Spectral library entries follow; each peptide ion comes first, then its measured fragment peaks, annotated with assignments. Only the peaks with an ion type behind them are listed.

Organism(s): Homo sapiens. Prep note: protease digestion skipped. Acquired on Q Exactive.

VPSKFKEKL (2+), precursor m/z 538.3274
```
132.102:3 [y1]
169.133:4 [a2]
197.128:4 [b2]
260.197:2 [y2]
313.186:3 [PSK internal]
440.268:4 [y7^2]
529.819:2 [prec-NH3^2]
664.401:6 [y5]
687.415:2 [b6]
792.494:4 [y6]
816.463:2 [b7]
879.530:20 [y7]
944.557:12 [b8]
958.572:12 [y8-H2O]
976.583:100 [y8]
1075.651:71 [prec]
```
Estimated confidence: firm, 99%